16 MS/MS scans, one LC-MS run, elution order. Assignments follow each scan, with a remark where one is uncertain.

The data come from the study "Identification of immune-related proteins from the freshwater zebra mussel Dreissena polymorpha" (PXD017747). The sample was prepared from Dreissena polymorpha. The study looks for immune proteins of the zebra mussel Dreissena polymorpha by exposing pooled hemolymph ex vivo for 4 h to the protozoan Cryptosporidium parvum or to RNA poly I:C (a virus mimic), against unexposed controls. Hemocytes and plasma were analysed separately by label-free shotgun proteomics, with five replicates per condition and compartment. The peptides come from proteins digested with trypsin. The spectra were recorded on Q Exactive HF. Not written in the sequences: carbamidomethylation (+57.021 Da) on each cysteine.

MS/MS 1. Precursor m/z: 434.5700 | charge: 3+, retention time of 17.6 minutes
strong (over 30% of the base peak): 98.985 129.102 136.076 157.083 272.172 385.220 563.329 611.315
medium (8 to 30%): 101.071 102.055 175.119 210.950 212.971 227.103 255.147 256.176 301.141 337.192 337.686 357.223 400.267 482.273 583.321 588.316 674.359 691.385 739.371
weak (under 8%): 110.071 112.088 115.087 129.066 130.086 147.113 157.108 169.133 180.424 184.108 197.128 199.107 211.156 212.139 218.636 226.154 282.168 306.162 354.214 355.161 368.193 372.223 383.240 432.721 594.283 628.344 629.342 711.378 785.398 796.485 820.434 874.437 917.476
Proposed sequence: RVEPEQYKPR
ID confidence: 0.99
Alternatives: n/a
Bonds covered: 8 of 9
Assigned peaks: [(101.071, "Q immonium"), (102.055, "E immonium"), (112.088, "R-NH3 immonium"), (136.076, "Y immonium"), (157.108, "y1-H2O"), (175.119, "y1"), (184.108, "b3-H2O++"), (199.107, "EP-CO internal"), (226.154, "KP internal"), (227.103, "EP internal"), (255.147, "y2-NH3"), (256.176, "b2"), (272.172, "y2"), (282.168, "y4++"), (306.162, "b5++"), (337.686, "y5-NH3++"), (355.161, "PEQ internal"), (357.223, "a3"), (368.193, "b3-NH3"), (383.240, "y3-NH3"), (385.220, "b3"), (400.267, "y3"), (482.273, "b4"), (563.329, "y4"), (583.321, "a5"), (594.283, "b5-NH3"), (611.315, "b5"), (674.359, "y5-NH3"), (691.385, "y5"), (711.378, "a6"), (739.371, "b6"), (820.434, "y6"), (917.476, "y7")]

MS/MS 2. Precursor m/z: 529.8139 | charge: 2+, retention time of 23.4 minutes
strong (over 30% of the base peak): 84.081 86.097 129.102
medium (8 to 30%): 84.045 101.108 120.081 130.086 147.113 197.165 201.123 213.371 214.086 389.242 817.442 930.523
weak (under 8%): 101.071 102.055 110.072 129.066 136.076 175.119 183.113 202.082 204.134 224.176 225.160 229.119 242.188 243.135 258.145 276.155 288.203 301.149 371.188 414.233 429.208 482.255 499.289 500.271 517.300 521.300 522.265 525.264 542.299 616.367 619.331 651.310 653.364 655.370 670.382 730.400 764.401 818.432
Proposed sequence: KLSNVQLEK
ID confidence: 0.99
Alternatives: n/a
Bonds covered: 8 of 8
Assigned peaks: [(84.045, "E-H2O immonium"), (84.081, "K-NH3 immonium"), (86.097, "L/I immonium"), (101.071, "Q immonium"), (101.108, "a1"), (102.055, "E immonium"), (129.102, "y1-H2O"), (130.086, "y1-NH3"), (147.113, "y1"), (224.176, "b2-H2O"), (225.160, "b2-NH3"), (242.188, "b2"), (258.145, "y2-H2O"), (276.155, "y2"), (301.149, "SNV internal"), (389.242, "y3"), (414.233, "LSNV internal"), (429.208, "SNVQ internal"), (499.289, "y4-H2O"), (500.271, "y4-NH3"), (517.300, "y4"), (521.300, "p-NH3++"), (616.367, "y5"), (653.364, "b6-NH3"), (670.382, "b6"), (730.400, "y6"), (817.442, "y7"), (930.523, "y8")]

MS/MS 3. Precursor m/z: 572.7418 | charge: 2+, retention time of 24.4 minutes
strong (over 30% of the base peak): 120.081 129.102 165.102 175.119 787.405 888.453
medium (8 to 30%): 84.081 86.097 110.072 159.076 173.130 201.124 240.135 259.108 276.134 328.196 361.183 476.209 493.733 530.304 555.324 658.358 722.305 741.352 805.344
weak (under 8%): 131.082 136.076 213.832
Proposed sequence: FQM[Oxidation]M[Oxidation]VDGER
ID confidence: 0.99
Alternatives: n/a
Bonds covered: 5 of 8
Assigned peaks: [(120.081, "F immonium"), (175.119, "y1"), (259.108, "b2-NH3"), (276.134, "b2"), (361.183, "y3"), (476.209, "y4"), (722.305, "y6")]

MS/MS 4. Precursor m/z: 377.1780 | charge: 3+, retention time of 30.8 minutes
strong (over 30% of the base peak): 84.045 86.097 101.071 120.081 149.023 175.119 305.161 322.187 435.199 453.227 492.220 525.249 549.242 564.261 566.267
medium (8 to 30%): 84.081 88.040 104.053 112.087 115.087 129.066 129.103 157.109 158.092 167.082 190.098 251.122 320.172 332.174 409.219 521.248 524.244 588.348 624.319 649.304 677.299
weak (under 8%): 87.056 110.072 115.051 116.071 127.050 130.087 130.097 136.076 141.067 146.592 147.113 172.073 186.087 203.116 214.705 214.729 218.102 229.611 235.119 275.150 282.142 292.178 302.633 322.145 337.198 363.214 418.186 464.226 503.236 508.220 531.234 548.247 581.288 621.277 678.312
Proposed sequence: RYDGGQMFR
ID confidence: 0.99
Alternatives: n/a
Bonds covered: 7 of 8
Assigned peaks: [(84.045, "Q-NH3 immonium"), (87.056, "GG-CO internal"), (88.040, "D immonium"), (101.071, "Q immonium"), (104.053, "M immonium"), (112.087, "R-NH3 immonium"), (115.051, "GG internal"), (120.081, "F immonium"), (136.076, "Y immonium"), (157.109, "y1-H2O"), (158.092, "y1-NH3"), (175.119, "y1"), (186.087, "GQ internal"), (218.102, "b3++"), (292.178, "a2"), (305.161, "y2-NH3"), (320.172, "b2"), (322.187, "y2"), (435.199, "b3"), (453.227, "y3"), (464.226, "a4"), (492.220, "b4"), (521.248, "a5"), (531.234, "b5-H2O"), (549.242, "b5"), (564.261, "y4-NH3"), (581.288, "y4"), (621.277, "y5-NH3"), (649.304, "a6"), (677.299, "b6")]

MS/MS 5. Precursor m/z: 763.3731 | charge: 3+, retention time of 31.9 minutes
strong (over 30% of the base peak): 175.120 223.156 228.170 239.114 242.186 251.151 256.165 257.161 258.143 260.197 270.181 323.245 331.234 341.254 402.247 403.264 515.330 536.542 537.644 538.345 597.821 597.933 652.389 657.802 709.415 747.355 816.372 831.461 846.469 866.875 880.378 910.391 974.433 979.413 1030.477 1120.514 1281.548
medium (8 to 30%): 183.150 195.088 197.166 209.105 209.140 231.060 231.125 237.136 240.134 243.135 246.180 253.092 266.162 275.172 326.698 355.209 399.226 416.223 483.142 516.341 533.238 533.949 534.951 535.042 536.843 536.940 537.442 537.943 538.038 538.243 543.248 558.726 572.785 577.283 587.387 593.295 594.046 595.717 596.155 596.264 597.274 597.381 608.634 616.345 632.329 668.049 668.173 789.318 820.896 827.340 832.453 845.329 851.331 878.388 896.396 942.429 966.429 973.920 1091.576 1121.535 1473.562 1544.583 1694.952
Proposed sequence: IKVKLESQEDTHGDDM[Oxidation]DALK
ID confidence: 0.80
Alternatives: VKLESQEDTHGDDMDALKQK isolated at M+1 [0.10]
Assigned peaks, taking the likeliest candidate: [(242.186, "b2"), (260.197, "y2"), (323.245, "b3-H2O"), (331.234, "y3"), (341.254, "b3"), (593.295, "y5"), (789.318, "y14++"), (816.372, "y8-CH4SO"), (845.329, "y15-NH3++"), (878.388, "y16-CH4SO++"), (880.378, "y8"), (910.391, "y16++"), (942.429, "y17-CH4SO++"), (974.433, "y17++")]

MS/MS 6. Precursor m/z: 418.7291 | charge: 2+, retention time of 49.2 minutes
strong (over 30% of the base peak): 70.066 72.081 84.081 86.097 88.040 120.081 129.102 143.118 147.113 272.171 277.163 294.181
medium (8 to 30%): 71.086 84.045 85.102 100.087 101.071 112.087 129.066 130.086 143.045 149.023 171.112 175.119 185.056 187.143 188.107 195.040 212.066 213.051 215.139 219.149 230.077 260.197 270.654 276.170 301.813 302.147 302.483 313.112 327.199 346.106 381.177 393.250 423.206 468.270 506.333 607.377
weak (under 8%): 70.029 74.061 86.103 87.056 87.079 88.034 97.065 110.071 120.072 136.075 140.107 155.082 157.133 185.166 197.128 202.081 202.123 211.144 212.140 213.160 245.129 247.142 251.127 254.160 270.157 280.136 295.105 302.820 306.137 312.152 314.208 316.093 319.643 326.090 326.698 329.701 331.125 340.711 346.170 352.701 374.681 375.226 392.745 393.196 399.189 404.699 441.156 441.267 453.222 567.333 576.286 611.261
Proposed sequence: DNTLVFK
ID confidence: 0.95
Alternatives: n/a
Bonds covered: 5 of 6
Assigned peaks: [(72.081, "V immonium"), (74.061, "T immonium"), (84.081, "K-NH3 immonium"), (86.097, "L/I immonium"), (87.056, "N immonium"), (88.040, "a1"), (120.081, "F immonium"), (129.102, "y1-H2O"), (130.086, "y1-NH3"), (147.113, "y1"), (185.166, "LV-CO internal"), (187.143, "TL-CO internal"), (197.128, "TL-H2O internal"), (202.081, "a2"), (212.066, "b2-H2O"), (213.051, "b2-NH3"), (213.160, "LV internal"), (215.139, "TL internal"), (219.149, "VF-CO internal"), (230.077, "b2"), (247.142, "VF internal"), (276.170, "y2-H2O"), (294.181, "y2"), (313.112, "b3-H2O"), (314.208, "TLV internal"), (331.125, "b3"), (352.701, "y6-NH3++"), (393.250, "y3"), (506.333, "y4"), (607.377, "y5")]

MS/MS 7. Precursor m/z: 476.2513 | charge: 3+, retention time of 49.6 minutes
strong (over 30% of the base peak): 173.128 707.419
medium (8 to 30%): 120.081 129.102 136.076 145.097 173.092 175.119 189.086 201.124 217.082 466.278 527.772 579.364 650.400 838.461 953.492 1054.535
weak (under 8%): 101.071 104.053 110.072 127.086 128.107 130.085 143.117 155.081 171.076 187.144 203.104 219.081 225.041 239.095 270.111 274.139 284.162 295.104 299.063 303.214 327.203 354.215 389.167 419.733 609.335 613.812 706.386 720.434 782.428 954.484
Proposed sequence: SLTATDMGALYKR
ID confidence: 0.99
Alternatives: n/a
Bonds covered: 10 of 12
Assigned peaks: [(104.053, "M immonium"), (136.076, "Y immonium"), (145.097, "TA-CO internal"), (155.081, "TA-H2O internal"), (173.092, "TA internal"), (173.128, "a2"), (175.119, "y1"), (189.086, "TD-CO internal"), (201.124, "b2"), (217.082, "TD internal"), (274.139, "TAT internal"), (284.162, "b3-H2O"), (303.214, "y2"), (354.215, "y6++"), (389.167, "TATD internal"), (419.733, "y7++"), (466.278, "y3"), (527.772, "y9++"), (579.364, "y4"), (613.812, "y11++"), (650.400, "y5"), (707.419, "y6"), (838.461, "y7"), (953.492, "y8"), (1054.535, "y9")]

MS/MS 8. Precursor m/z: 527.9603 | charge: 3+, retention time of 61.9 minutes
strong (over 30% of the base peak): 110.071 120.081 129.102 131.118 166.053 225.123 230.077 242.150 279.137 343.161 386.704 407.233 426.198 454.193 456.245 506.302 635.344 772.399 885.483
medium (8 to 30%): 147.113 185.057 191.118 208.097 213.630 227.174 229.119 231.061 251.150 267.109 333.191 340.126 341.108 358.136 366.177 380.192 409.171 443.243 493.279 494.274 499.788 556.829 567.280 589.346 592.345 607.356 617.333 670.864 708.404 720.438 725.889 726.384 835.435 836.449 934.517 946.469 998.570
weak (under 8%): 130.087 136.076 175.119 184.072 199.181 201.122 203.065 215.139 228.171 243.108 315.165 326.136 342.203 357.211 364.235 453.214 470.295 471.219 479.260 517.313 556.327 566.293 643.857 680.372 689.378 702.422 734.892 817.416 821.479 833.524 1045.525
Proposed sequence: IQNDILIHEVKLM[Oxidation]
ID confidence: 0.99
Alternatives: n/a
Bonds covered: 11 of 12
Assigned peaks: [(110.071, "H immonium"), (166.053, "y1"), (199.181, "IL-CO internal"), (201.122, "DI-CO internal"), (215.139, "y2-CH4SO"), (225.123, "b2-NH3"), (227.174, "IL internal"), (228.171, "VK internal"), (229.119, "DI internal"), (230.077, "ND internal"), (242.150, "b2"), (243.108, "QN internal"), (251.150, "IH internal"), (267.109, "HE internal"), (279.137, "y2"), (342.203, "DIL internal"), (343.161, "NDI internal"), (357.211, "EVK internal"), (358.136, "QND internal"), (364.235, "LIH internal"), (366.177, "HEV internal"), (380.192, "IHE internal"), (386.704, "y6++"), (407.233, "y3"), (443.243, "y7++"), (453.214, "b4-H2O"), (454.193, "b4-NH3"), (456.245, "NDIL internal"), (470.295, "EVKL internal"), (471.219, "b4"), (479.260, "IHEV internal"), (493.279, "LIHE internal"), (494.274, "HEVK internal"), (499.788, "y8++"), (506.302, "y4"), (556.327, "y9++"), (556.829, "y9++ M+1"), (566.293, "b5-H2O"), (567.280, "b5-NH3"), (617.333, "y5-H2O"), (635.344, "y5"), (643.857, "b11-NH3++"), (670.864, "y11++"), (708.404, "y6-CH4SO"), (725.889, "y12-H2O++"), (726.384, "y12-NH3++"), (734.892, "y12++"), (772.399, "y6"), (885.483, "y7"), (998.570, "y8")]

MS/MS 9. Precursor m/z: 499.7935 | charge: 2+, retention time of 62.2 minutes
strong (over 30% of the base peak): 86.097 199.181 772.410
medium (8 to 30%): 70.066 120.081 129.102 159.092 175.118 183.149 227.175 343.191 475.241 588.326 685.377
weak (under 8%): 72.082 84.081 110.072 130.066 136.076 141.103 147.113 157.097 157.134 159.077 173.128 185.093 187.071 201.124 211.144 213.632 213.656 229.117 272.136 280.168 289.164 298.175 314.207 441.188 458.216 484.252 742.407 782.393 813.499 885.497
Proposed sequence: ILSPIWNR
ID confidence: 0.99
Alternatives: n/a
Bonds covered: 7 of 7
Assigned peaks: [(70.066, "P immonium"), (86.097, "L/I immonium"), (157.097, "SP-CO internal"), (159.092, "W immonium"), (173.128, "LS-CO internal"), (175.118, "y1"), (183.149, "PI-CO internal"), (185.093, "SP internal"), (199.181, "a2"), (201.124, "LS internal"), (211.144, "PI internal"), (227.175, "b2"), (272.136, "y2-NH3"), (280.168, "LSP-H2O internal"), (289.164, "y2"), (298.175, "LSP internal"), (314.207, "b3"), (343.191, "y5++"), (458.216, "y3-NH3"), (475.241, "y3"), (484.252, "SPIW internal"), (588.326, "y4"), (685.377, "y5"), (772.410, "y6"), (885.497, "y7")]

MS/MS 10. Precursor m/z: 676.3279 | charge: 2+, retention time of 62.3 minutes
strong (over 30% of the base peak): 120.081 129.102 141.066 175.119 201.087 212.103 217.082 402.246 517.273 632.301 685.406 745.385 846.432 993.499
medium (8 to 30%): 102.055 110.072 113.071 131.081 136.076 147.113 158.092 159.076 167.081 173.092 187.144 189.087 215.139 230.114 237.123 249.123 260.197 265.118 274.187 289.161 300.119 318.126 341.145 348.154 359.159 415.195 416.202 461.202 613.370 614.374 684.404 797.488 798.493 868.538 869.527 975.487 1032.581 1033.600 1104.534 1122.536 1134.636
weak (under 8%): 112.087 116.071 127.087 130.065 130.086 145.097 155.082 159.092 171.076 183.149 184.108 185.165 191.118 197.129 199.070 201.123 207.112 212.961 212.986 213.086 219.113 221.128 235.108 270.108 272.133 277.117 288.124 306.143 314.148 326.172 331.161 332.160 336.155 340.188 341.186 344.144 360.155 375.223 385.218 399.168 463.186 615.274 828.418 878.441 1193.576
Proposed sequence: GTAEFTIDDLNR
ID confidence: 0.99
Alternatives: n/a
Bonds covered: 10 of 11
Assigned peaks: [(102.055, "E immonium"), (112.087, "R-NH3 immonium"), (120.081, "F immonium"), (131.081, "a2"), (141.066, "b2-H2O"), (145.097, "TA-CO internal"), (155.082, "TA-H2O internal"), (158.092, "y1-NH3"), (159.076, "b2"), (173.092, "TA internal"), (175.119, "y1"), (187.144, "TI-CO internal"), (197.129, "TI-H2O internal"), (201.087, "AE internal"), (212.103, "b3-H2O"), (215.139, "TI internal"), (221.128, "FT-CO internal"), (230.114, "b3"), (249.123, "FT internal"), (272.133, "y2-NH3"), (277.117, "EF internal"), (289.161, "y2"), (331.161, "a4"), (341.145, "b4-H2O"), (344.144, "IDD internal"), (348.154, "AEF internal"), (359.159, "b4"), (385.218, "y3-NH3"), (402.246, "y3"), (517.273, "y4"), (615.274, "y5-NH3"), (632.301, "y5"), (745.385, "y6"), (828.418, "y7-H2O"), (846.432, "y7"), (975.487, "y8-H2O"), (993.499, "y8"), (1104.534, "y9-H2O"), (1122.536, "y9"), (1193.576, "y10")]

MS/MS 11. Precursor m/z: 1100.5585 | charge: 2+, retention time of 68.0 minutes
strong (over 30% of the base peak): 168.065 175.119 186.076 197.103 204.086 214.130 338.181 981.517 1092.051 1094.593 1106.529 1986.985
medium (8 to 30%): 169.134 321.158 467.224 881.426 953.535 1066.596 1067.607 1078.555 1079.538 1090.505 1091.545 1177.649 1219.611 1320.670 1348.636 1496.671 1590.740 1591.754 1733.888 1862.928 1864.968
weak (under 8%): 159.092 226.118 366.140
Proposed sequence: GRPVTVNQEIPQWVEEYR
ID confidence: 0.99
Alternatives: n/a
Bonds covered: 9 of 17
Assigned peaks: [(159.092, "W immonium"), (175.119, "y1"), (197.103, "b2-NH3"), (214.130, "b2"), (226.118, "PQ internal"), (321.158, "y2-NH3"), (338.181, "y2"), (467.224, "y3"), (881.426, "y6"), (981.517, "b9"), (1066.596, "a10"), (1067.607, "a10 M+1"), (1091.545, "p-H2O++"), (1092.051, "p-NH3++"), (1094.593, "b10"), (1106.529, "y8"), (1219.611, "y9"), (1348.636, "y10"), (1590.740, "y12"), (1591.754, "y12 M+1"), (1733.888, "b15"), (1862.928, "b16"), (1986.985, "y16")]

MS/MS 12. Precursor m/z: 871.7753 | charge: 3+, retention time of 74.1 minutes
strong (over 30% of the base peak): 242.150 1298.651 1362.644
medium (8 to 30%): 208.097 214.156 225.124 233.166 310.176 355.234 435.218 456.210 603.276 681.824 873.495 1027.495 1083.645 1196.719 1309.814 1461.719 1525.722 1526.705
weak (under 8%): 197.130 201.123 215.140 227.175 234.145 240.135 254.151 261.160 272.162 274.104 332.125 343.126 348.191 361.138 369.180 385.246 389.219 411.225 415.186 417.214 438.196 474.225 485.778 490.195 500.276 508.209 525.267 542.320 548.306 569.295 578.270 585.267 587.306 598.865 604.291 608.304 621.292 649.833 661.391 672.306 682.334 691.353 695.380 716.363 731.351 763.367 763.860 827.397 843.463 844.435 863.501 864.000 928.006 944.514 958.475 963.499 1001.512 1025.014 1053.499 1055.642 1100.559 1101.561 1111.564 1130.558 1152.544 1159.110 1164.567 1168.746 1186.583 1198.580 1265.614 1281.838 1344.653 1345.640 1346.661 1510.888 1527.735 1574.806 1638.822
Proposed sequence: LQLFSDGTILYPTHNQIM[Oxidation]NTYK
ID confidence: 0.99
Alternatives: n/a
Bonds covered: 12 of 21
Assigned peaks: [(197.130, "TI-H2O internal"), (214.156, "a2"), (215.140, "TI internal"), (225.124, "b2-NH3"), (227.175, "IL internal"), (233.166, "LF-CO internal"), (242.150, "b2"), (254.151, "GTI-H2O internal"), (261.160, "LF internal"), (272.162, "GTI internal"), (274.104, "DGT internal"), (310.176, "y2"), (348.191, "LFS internal"), (355.234, "b3"), (361.138, "SDGT internal"), (385.246, "GTIL internal"), (389.219, "QLF internal"), (411.225, "y3"), (525.267, "y4"), (578.270, "PTHNQ internal"), (608.304, "y5-CH4SO"), (649.833, "y11-CH4SO++"), (672.306, "y5"), (681.824, "y11++"), (691.353, "PTHNQI internal"), (763.367, "y12++"), (844.435, "b8-H2O"), (958.475, "b9-NH3"), (1027.495, "y8"), (1164.567, "y9"), (1186.583, "y20++"), (1265.614, "y10"), (1298.651, "y11-CH4SO"), (1344.653, "y11-H2O"), (1345.640, "y11-NH3"), (1362.644, "y11"), (1461.719, "y12-CH4SO"), (1525.722, "y12"), (1574.806, "y13-CH4SO"), (1638.822, "y13")]

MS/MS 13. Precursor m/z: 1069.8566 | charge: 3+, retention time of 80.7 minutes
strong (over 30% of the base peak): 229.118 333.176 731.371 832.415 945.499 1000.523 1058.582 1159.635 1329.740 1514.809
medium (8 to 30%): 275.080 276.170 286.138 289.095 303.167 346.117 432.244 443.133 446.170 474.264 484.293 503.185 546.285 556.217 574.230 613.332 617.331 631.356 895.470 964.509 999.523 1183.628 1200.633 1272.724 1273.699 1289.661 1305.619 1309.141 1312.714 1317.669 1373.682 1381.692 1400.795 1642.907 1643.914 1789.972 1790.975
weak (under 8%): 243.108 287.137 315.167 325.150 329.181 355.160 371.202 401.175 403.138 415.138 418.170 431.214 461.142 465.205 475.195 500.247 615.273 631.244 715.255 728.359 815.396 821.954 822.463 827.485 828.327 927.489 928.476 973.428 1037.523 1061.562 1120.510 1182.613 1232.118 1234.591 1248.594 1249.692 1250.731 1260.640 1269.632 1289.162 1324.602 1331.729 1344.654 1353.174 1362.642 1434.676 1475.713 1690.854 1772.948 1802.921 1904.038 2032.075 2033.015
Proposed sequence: DLGCGAGGGTNSEEIFKNAGLTILTNANVDAK
ID confidence: 0.99
Alternatives: n/a
Bonds covered: 24 of 31
Assigned peaks: [(229.118, "b2"), (243.108, "NAG internal"), (275.080, "GCG internal"), (276.170, "FK internal"), (286.138, "b3"), (287.137, "TNA internal"), (289.095, "CGA internal"), (315.167, "y3-H2O"), (329.181, "LTN internal"), (333.176, "y3"), (346.117, "GCGA internal"), (371.202, "KNAG internal"), (401.175, "TNAN internal"), (432.244, "y4"), (446.170, "b4"), (475.195, "a5"), (503.185, "b5"), (546.285, "y5"), (556.217, "b6-H2O"), (574.230, "b6"), (617.331, "y6"), (631.244, "b7"), (731.371, "y7"), (815.396, "y8-NH3"), (821.954, "y16++"), (822.463, "y16++ M+1"), (828.327, "b10-H2O"), (832.415, "y8"), (927.489, "y9-H2O"), (928.476, "y9-NH3"), (945.499, "y9"), (1058.582, "y10"), (1159.635, "y11"), (1232.118, "y23++"), (1260.640, "y24++"), (1272.724, "y12"), (1289.162, "y25++"), (1309.141, "y26-NH3++"), (1312.714, "y13-NH3"), (1317.669, "y26++"), (1329.740, "y13"), (1344.654, "y27-NH3++"), (1353.174, "y27++"), (1381.692, "y28++"), (1400.795, "y14"), (1514.809, "y15"), (1642.907, "y16"), (1643.914, "y16 M+1"), (1772.948, "y17-NH3"), (1789.972, "y17"), (1790.975, "y17 M+1"), (2032.075, "y19")]

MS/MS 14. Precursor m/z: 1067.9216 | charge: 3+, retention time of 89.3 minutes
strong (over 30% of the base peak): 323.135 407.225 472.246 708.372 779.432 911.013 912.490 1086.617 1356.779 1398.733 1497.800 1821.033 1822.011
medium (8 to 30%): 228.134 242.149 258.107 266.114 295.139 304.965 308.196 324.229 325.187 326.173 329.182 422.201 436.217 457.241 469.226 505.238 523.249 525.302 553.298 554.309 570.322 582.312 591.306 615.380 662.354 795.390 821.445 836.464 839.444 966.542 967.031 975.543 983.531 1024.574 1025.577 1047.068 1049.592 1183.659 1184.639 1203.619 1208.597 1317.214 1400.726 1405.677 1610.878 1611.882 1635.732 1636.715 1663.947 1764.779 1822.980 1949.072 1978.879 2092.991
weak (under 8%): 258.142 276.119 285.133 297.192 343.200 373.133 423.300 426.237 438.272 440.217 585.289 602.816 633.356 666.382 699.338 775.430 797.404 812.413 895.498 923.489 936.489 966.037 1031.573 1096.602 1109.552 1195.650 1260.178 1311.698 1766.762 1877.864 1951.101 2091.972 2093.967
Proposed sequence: GAITNILEENVVQPLLVSQSAIHLASETVR
ID confidence: 0.99
Alternatives: n/a
Bonds covered: 20 of 29
Assigned peaks: [(242.149, "b3"), (324.229, "PLL internal"), (325.187, "b4-H2O"), (329.182, "ITN internal"), (343.200, "b4"), (373.133, "EEN internal"), (438.272, "VQPL internal"), (440.217, "b5-NH3"), (457.241, "b5"), (553.298, "b6-NH3"), (570.322, "b6"), (591.306, "y5"), (662.354, "y6"), (666.382, "b7-NH3"), (775.430, "y7"), (911.013, "y17++"), (912.490, "y8"), (923.489, "b9-H2O"), (966.037, "y18-H2O++"), (966.542, "y18-NH3++"), (1024.574, "y19++"), (1025.577, "y9"), (1096.602, "y10"), (1183.659, "y11"), (1195.650, "y22++"), (1260.178, "y23++"), (1311.698, "y12"), (1398.733, "y13"), (1497.800, "y14"), (1610.878, "y15"), (1611.882, "y15 M+1"), (1821.033, "y17"), (1949.072, "y18")]
Apparently also in the isolation window: EGPGLSMNPLLLTLEDDSDGYFKPGFPYK/3 at m/z 1067.52, with y6 708.372, y7 836.464, y8 983.531, y10 1203.619, y12 1405.677, y14 1635.732, y15 1764.779, y16 1877.864

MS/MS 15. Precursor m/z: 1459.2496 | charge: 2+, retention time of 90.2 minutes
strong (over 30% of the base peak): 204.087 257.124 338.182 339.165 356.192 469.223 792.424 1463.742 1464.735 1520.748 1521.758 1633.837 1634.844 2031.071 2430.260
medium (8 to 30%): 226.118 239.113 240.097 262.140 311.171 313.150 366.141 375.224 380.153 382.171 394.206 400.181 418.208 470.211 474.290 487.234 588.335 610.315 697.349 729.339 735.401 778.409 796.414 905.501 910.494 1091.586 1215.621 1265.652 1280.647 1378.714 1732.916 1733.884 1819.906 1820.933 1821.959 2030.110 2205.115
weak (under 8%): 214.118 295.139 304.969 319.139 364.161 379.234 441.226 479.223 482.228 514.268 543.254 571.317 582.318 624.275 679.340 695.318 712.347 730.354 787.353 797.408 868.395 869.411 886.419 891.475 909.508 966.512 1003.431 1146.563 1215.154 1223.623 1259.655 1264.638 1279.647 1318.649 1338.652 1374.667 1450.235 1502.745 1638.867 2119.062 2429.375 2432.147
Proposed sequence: QQVLPGASSPLSVFGPSGMWVGFNVIDK
ID confidence: 0.90
Alternatives: n/a
Bonds covered: 8 of 27
Assigned peaks: [(226.118, "PGA internal"), (239.113, "b2-H2O"), (240.097, "b2-NH3"), (257.124, "b2"), (262.140, "y2"), (313.150, "PGAS internal"), (319.139, "GFN internal"), (338.182, "b3-H2O"), (339.165, "b3-NH3"), (356.192, "b3"), (375.224, "y3"), (400.181, "PGASS internal"), (418.208, "VGFN internal"), (474.290, "y4"), (588.335, "y5"), (735.401, "y6"), (792.424, "y7"), (1450.235, "p-H2O++"), (1634.844, "b17-H2O"), (2119.062, "y20-H2O")]

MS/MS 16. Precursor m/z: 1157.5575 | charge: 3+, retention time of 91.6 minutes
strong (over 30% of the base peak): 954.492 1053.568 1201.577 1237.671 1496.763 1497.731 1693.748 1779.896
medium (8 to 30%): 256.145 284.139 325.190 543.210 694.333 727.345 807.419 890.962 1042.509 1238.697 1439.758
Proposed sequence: LNKETNEMECTEIVPWGSDALVFLDFVEGK
ID confidence: 0.90
Alternatives: n/a
Bonds covered: 8 of 29
Assigned peaks: [(256.145, "PW-CO internal"), (284.139, "PW internal"), (694.333, "y6"), (807.419, "y7"), (954.492, "y8"), (1053.568, "y9"), (1237.671, "y11"), (1439.758, "y13"), (1496.763, "y14"), (1779.896, "y16")]